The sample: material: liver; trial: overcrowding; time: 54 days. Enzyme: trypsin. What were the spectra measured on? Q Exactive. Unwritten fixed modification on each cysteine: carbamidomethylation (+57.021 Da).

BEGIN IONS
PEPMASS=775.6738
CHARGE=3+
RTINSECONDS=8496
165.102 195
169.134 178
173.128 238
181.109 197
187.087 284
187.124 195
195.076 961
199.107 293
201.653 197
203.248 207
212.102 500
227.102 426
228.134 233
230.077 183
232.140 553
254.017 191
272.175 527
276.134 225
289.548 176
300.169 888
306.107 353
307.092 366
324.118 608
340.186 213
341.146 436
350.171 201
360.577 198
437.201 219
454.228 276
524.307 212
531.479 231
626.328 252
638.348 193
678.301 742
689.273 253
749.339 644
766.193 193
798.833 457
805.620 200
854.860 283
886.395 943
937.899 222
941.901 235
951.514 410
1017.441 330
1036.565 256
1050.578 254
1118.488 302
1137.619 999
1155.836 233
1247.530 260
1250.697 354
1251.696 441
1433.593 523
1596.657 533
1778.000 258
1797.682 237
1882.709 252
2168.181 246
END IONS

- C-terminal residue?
  Arginine (R)

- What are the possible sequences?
  NPELFQYGEETMHAWMEGR, 99%

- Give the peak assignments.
  195.076 b2-NH3, 199.107 internal PE-CO, 212.102 b2, 227.102 internal PE, 232.140 y2, 276.134 internal FQ, 324.118 b3-NH3, 340.186 internal PEL, 341.146 b3, 437.201 b4-NH3, 454.228 b4, 678.301 y5, 749.339 y6, 798.833 y13++, 886.395 y7, 1017.441 y8, 1118.488 y9, 1247.530 y10, 1433.593 y12, 1596.657 y13

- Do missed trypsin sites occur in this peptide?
  None present.

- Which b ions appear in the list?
  b2, b3 and b4.

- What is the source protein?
  Ribosyldihydronicotinamide dehydrogenase [quinone] (NQO2, A0A671X0P2), residues 66 to 84.